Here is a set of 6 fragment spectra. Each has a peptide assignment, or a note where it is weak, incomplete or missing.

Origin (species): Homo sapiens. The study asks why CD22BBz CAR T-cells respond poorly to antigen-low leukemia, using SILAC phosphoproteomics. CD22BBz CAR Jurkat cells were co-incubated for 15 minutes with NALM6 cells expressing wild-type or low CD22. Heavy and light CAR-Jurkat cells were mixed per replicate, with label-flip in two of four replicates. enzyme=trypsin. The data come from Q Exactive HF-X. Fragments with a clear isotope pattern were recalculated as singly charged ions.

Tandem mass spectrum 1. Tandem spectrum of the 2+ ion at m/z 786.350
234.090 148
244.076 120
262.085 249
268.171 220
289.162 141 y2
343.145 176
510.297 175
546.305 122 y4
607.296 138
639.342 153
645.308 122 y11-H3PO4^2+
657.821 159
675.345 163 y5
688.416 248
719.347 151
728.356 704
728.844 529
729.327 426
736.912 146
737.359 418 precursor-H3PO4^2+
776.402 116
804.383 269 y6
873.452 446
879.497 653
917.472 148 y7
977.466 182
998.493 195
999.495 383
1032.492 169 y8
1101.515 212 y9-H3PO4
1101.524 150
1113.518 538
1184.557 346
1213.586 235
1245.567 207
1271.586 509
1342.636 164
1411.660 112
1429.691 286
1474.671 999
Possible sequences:
  LASTS(+79.97)DIEEKENR (prob. 80%)
  LAS(+79.97)TSDIEEKENR (prob. 15%)
  LAST(+79.97)SDIEEKENR (prob. 5%)

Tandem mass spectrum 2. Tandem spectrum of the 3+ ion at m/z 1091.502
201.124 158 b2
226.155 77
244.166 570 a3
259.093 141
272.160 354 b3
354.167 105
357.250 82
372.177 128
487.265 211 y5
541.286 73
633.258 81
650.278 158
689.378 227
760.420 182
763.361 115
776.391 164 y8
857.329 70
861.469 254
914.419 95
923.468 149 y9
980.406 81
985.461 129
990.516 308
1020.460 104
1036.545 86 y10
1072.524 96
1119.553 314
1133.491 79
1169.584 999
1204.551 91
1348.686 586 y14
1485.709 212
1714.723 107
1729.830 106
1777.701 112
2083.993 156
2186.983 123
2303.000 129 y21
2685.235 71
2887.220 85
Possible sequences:
  TVAISDAAQLPHDYC(+57.02)TT(+79.97)PGGTLFSTTPGGTR (prob. 35%)
  TVAISDAAQLPHDY(+79.97)C(+57.02)TTPGGTLFSTTPGGTR (prob. 35%)
  TVAISDAAQLPHDYC(+57.02)T(+79.97)TPGGTLFSTTPGGTR (prob. 10%)
  TVAIS(+79.97)DAAQLPHDYC(+57.02)TTPGGTLFSTTPGGTR (prob. 5%)

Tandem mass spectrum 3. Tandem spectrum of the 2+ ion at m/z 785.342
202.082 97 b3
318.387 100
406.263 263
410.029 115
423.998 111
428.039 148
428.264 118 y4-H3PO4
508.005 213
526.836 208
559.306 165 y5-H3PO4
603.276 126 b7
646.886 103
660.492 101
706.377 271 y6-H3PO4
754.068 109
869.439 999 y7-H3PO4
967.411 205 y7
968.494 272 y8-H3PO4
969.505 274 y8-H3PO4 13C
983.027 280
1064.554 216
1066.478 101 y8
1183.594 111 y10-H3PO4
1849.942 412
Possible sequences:
  SGGSSQVYFMT(+79.97)LGR (prob. 99%)
Monoisotopic mass: 1568.6694 Da | Order not shown by the fragments: S1-G3, S4-Q6, Y8-R14

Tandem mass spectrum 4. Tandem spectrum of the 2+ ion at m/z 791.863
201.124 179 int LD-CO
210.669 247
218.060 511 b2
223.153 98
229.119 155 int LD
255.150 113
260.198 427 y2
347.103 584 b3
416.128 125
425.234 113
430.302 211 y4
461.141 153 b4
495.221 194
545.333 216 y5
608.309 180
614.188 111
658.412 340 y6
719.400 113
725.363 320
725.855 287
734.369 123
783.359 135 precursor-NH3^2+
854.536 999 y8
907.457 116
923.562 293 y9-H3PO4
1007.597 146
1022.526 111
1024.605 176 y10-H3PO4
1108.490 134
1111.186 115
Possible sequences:
  C(+57.02)GENTS(+79.97)PVLDAVLK (prob. 98%)
Monoisotopic mass: 1581.7110 Da | Order not shown by the fragments: C1-G2, T5-S6, P7-V8, A11-V12, L13-K14

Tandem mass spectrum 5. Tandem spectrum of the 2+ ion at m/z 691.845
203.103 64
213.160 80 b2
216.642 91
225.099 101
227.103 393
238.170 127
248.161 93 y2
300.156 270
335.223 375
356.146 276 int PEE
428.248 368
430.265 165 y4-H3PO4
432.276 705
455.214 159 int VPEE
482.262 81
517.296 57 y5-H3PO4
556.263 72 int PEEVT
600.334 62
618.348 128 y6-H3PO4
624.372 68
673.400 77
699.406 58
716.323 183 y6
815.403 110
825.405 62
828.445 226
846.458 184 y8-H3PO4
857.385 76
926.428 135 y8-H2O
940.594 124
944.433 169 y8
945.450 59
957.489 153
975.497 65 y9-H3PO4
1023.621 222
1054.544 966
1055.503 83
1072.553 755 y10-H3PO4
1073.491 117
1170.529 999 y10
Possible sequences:
  LVPEEVTST(+79.97)VTK (prob. 60%)
  LVPEEVTS(+79.97)TVTK (prob. 20%)
  LVPEEVT(+79.97)STVTK (prob. 10%)
  LVPEEVTSTVT(+79.97)K (prob. 10%)

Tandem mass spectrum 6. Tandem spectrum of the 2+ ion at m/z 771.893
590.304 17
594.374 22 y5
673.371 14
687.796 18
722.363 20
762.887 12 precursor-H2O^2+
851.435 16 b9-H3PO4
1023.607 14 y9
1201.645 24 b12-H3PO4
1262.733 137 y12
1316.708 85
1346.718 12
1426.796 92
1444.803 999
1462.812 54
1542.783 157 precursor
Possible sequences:
  (+42.01)-AS(+79.97)PAASSVRPPRPK (prob. 90%)
Monoisotopic mass: 1541.7715 Da | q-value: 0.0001 | Order not shown by the fragments: A1-S2, P3-A5, S6-R9, P10-K14